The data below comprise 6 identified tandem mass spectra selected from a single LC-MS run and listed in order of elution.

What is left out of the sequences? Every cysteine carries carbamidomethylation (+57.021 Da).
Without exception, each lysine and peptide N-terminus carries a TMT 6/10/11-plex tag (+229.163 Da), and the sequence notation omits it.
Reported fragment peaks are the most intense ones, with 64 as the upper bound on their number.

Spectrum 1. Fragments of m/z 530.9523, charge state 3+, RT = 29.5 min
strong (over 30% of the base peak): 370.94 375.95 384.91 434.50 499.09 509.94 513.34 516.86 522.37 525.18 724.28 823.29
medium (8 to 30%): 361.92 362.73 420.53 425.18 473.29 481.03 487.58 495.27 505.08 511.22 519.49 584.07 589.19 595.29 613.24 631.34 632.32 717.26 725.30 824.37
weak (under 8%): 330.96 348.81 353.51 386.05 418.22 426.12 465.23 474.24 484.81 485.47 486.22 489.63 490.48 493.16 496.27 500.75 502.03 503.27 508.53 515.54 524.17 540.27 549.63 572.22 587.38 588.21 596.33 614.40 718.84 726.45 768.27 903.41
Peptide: ATQTHVEAVYSR - confident
Modifications: only the fixed ones
Molecular formula: C66[13C]4H112N19[15N]O22
Cleavages seen: 6 of 11
Precursor neutral mass: 1589.835 Da
Fragment matches: b5++ at 384.91; y3 at 425.18; b6++ at 434.50; y8++ at 481.03; b7++ at 499.09; y4 at 524.17; precursor-H2O+++ at 525.18; b9++ at 584.07; y5 at 595.29; y5 isotope at 596.33; b4-H2O at 613.24; b4 at 631.34; b4 isotope at 632.32; y6 at 724.28; y6 isotope at 725.30; b5 at 768.27; y7 at 823.29; y7 isotope at 824.37

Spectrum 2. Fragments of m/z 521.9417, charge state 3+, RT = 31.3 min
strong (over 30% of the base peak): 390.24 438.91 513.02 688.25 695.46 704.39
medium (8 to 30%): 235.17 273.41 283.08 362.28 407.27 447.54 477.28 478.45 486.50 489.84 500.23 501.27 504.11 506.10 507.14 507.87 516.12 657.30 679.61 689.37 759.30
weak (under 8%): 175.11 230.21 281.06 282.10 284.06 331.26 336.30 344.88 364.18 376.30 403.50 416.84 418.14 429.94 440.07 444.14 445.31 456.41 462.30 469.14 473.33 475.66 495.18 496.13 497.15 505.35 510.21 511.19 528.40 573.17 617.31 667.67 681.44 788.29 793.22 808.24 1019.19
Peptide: TNQDAMETLRR - confident
Modifications: only the fixed ones
Molecular formula: C60[13C]4H111N20[15N]O22S
Cleavages seen: 6 of 10
Precursor neutral mass: 1562.803 Da
Fragment matches: y1 at 175.11; y4++ at 273.41; y6++ at 403.50; y7++ at 438.91; b2 at 445.31; b7-H2O++ at 501.27; b7++ at 510.21; precursor-H2O+++ at 516.12; y4-NH3 at 528.40; b3 at 573.17; y5-NH3 at 657.30; b4 at 688.25; b4 isotope at 689.37; b10++ at 695.46; b5 at 759.30

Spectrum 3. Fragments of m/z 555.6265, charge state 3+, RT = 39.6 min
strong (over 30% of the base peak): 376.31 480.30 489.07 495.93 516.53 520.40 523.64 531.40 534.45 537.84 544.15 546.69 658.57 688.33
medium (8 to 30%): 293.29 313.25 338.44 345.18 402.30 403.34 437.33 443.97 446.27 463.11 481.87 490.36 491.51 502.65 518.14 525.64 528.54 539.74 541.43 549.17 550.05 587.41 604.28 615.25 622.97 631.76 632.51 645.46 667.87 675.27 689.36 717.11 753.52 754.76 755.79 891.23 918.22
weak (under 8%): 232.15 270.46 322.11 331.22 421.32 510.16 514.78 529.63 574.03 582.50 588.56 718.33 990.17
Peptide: EQMASDVANNK - confident
Modifications: only the fixed ones
Molecular formula: C63[13C]8H119N17[15N]2O24S
Cleavages seen: 6 of 10
Precursor neutral mass: 1663.858 Da
Fragment matches: a1 at 331.22; y4++ at 338.44; y1 at 376.31; b6-H2O++ at 437.33; b6++ at 446.27; y7++ at 489.07; y2 at 490.36; b7++ at 495.93; b8++ at 531.40; y3 at 604.28; y4 at 675.27; b6 at 891.23; b7 at 990.17

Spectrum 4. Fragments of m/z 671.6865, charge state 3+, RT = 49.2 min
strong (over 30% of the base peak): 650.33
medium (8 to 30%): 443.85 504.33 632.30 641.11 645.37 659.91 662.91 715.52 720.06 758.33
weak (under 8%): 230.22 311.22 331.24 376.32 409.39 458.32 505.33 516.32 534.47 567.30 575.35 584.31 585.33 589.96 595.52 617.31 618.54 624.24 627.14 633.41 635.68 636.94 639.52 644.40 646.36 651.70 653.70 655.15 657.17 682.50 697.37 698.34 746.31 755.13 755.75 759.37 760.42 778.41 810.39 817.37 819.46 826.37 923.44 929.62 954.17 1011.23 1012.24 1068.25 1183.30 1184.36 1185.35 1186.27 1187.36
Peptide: EVPCPPGTEGQGAQK - confident
Modifications: only the fixed ones
Molecular formula: C80[13C]8H143N21[15N]2O28S
Cleavages seen: 7 of 14
Precursor neutral mass: 2012.038 Da
Fragment matches: y1 at 376.32; b2 at 458.32; y2 at 504.33; y2 isotope at 505.33; b8++ at 534.47; y3 at 575.35; y4 at 632.30; y4 isotope at 633.41; y11-H2O++ at 641.11; y11++ at 650.33; b4-H2O at 697.37; b4-H2O isotope at 698.34; b4 at 715.52; b12++ at 720.06; y13++ at 778.41; b14-H2O++ at 810.39

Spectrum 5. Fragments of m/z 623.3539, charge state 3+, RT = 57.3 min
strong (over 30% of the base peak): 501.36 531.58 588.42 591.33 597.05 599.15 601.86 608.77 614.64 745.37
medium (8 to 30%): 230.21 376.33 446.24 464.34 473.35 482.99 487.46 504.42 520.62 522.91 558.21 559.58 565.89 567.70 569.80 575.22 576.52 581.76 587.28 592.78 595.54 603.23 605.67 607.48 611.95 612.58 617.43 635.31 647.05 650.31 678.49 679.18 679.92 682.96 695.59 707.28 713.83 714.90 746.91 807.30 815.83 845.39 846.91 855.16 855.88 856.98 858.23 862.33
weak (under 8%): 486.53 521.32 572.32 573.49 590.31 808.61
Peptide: QRYVLGDTAMQK - confident
Modifications: only the fixed ones
Molecular formula: C76[13C]8H140N20[15N]2O23S
Cleavages seen: 5 of 11
Precursor neutral mass: 1867.040 Da
Fragment matches: y1 at 376.33; y2 at 504.42; b7++ at 531.58; b8++ at 581.76; y3 at 635.31; b10++ at 682.96; b11++ or y11-H2O++ at 746.91; y5 at 807.30

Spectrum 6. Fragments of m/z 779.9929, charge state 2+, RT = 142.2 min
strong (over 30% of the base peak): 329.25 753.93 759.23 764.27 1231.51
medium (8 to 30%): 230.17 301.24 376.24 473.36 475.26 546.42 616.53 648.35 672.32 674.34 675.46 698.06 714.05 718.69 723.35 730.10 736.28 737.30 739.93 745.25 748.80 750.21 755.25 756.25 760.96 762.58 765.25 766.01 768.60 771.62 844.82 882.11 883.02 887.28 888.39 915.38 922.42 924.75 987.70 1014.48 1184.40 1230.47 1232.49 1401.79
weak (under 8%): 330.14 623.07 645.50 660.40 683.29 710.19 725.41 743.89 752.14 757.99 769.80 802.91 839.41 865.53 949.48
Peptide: VPFVNVQAVK - probable
Modifications: only the fixed ones
Molecular formula: C68[13C]8H125N15[15N]2O17
Cleavages seen: 6 of 9
Precursor neutral mass: 1557.971 Da
Fragment matches: a1 at 301.24; b1 at 329.25; y1 at 376.24; y2 at 475.26; y3 at 546.42; b4 at 672.32; y4 at 674.34; y6 at 887.28; y9 at 1230.47

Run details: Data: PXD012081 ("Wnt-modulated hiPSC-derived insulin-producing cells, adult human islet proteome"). The sample is from Homo sapiens. Conditions of this sample: run type: fraction series; material: hiPSC-derived pancreatic endocrine cells and adult pancreatic islets (mixed in TMT pool); extract: basic pH reversed-phase peptide fraction. The proteins had been digested by trypsin. Spectra from Orbitrap Fusion, fragmentation method CID. Fragment m/z values are accurate only to about 0.5.